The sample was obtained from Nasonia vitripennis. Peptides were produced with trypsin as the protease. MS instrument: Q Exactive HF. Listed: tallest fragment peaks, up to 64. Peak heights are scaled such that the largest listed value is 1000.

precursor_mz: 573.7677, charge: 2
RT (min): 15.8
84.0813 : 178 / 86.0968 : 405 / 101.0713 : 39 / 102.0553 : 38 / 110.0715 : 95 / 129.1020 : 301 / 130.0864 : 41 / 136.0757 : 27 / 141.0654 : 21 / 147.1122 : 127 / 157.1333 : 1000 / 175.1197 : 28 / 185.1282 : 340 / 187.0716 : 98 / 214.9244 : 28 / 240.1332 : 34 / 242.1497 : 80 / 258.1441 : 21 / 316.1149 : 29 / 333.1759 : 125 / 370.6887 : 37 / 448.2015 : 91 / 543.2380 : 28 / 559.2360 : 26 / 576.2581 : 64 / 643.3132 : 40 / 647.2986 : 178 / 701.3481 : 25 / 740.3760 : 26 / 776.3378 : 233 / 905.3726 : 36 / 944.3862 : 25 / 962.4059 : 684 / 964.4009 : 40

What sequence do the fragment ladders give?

The precursor is at m/z 573.7677, its charge is 2+, and its neutral mass is 1145.521 Da.

y ladder (C-terminus first), start = water + proton (19.018):
y1 147.1122: +128.0944 = K
y? 333.1759: +186.0637 = a mass that would fit W, or A + D, or E + G
y? 448.2015: +115.0256 = D
y? 576.2581: +128.0566 = Q
y? 647.2986: +71.0405 = A
y? 776.3378: +129.0392 = E
y? 905.3726: +129.0348 = E
y? 962.4059: +57.0333 = G
MH+ exceeds the last y ion by 184.12, corresponding to a mass that would fit A + L/I

b ladder (N-terminus first), start = proton (1.007):
b2 185.1282: +184.1209 = a mass that would fit A + L/I
b3 242.1497: +57.0215 = G

Reading, N- to C-terminus: {184.1209}GEEAQD{186.0637}K (unresolved stretches are given as masses).

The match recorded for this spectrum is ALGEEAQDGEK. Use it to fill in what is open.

Gap 184.1209 -> AL (184.121)
Gap 186.0637 -> GE (186.064)
Calculated mass 1145.520 Da; observed 1145.521 Da.

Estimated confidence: almost certain
Peak labels: {"K-NH3 immonium": 84.0813, "L/I immonium": 86.0968, "Q immonium": 101.0713, "E immonium": 102.0553, "y1-H2O": 129.1020, "y1-NH3": 130.0864, "y1": 147.1122, "a2": 157.1333, "b2": 185.1282, "int GE": 187.0716, "b3": 242.1497, "y2-H2O": 258.1441, "int GEE": 316.1149, "y3": 333.1759, "y4": 448.2015, "y5-NH3": 559.2360, "y5": 576.2581, "y6": 647.2986, "y7": 776.3378, "y8": 905.3726, "y9-H2O": 944.3862, "y9": 962.4059}